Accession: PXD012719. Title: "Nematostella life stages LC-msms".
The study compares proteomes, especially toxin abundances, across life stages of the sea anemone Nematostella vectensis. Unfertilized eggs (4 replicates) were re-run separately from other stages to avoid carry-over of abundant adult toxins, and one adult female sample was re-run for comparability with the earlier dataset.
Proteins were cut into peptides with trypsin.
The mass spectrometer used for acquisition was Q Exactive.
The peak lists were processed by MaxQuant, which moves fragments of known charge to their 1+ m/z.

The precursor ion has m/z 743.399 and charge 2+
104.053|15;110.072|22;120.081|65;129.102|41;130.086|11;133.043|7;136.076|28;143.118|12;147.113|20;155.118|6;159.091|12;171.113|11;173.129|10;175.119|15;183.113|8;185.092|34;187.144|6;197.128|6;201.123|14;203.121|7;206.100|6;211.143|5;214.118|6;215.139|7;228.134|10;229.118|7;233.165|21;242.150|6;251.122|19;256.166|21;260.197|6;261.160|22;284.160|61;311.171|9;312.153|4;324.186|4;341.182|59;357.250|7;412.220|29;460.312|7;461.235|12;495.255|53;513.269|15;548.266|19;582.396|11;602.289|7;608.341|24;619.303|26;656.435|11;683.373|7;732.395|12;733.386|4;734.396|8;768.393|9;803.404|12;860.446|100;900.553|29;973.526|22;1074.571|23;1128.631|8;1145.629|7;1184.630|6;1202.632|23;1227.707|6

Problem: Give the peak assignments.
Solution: {"y1": 147.113, "y4": 461.235, "y5": 548.266, "y6": 619.303, "y7": 732.395, "y9": 860.446, "y10": 973.526, "y11": 1074.571, "y13": 1202.632, "b2": 185.092, "b3": 284.160, "b4": 341.182, "b5": 412.220, "b6": 513.269, "b8": 683.373, "y1-18": 129.102, "y1-17": 130.086, "y13-18": 1184.630, "b6-18": 495.255, "b7-18": 608.341, "a3": 256.166, "parent-18^2": 734.396, "internal AV-28": 143.118, "internal AV": 171.113, "internal TI-28": 187.144, "internal TI-18": 197.128, "internal TI": 215.139, "internal AVG": 228.134, "internal IGA": 242.150}

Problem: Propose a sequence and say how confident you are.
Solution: [+42.0106]-AAVGATIGAIASNAEK
Certainty: confident

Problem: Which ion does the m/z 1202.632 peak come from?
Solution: At m/z 1202.632: y13, corresponding to the last 13 residues (GATIGAIASNAEK), charge 1+.